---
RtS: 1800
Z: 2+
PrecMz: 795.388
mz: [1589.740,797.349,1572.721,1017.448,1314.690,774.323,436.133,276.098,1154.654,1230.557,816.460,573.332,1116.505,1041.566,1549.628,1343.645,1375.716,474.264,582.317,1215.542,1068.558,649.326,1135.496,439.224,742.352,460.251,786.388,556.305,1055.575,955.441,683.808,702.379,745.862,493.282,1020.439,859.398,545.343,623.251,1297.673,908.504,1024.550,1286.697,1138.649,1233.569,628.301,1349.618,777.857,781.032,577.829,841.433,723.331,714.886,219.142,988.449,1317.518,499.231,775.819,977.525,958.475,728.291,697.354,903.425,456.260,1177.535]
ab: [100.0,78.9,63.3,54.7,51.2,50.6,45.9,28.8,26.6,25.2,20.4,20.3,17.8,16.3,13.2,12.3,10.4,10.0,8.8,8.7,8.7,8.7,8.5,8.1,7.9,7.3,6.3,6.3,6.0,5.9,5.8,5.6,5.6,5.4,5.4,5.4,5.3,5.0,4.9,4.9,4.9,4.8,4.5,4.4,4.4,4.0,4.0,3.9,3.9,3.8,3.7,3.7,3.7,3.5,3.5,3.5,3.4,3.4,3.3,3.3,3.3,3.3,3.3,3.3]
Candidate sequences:
#1 VFINVDKPQIC(+57.02)PC(+57.02) (confidence 99%)
Intensity explained: 50%; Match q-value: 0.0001; Cleavage: one end was not made by the enzyme; Residues the ladder does not order: D6-K7, P8-Q9, P12-C13
Peak identities: {"276.098": "y2+", "436.133": "y3+", "456.260": "b4-H2O+", "474.264": "b4+", "499.231": "int PQIC(+57.02)", "545.343": "a5+", "556.305": "b5-NH3+", "573.332": "b5+", "577.829": "b10++", "649.326": "b11-NH3++", "745.862": "y12++", "774.323": "y6+", "786.388": "parent-H2O++", "816.460": "b7+", "1017.448": "y8+", "1024.550": "b9-NH3+", "1041.566": "b9+", "1116.505": "y9+", "1154.654": "b10+", "1230.557": "y10+", "1286.697": "a11+", "1297.673": "b11-NH3+", "1314.690": "b11+", "1343.645": "y11+"}

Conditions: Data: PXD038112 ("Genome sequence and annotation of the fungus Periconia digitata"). The biological material was derived from Periconia digitata. Experimental condition: strain: Y3 (CNCM I-4278); material: mycelium. The peptides come from proteins digested with trypsin. Measurements were performed with timsTOF Pro as the instrument.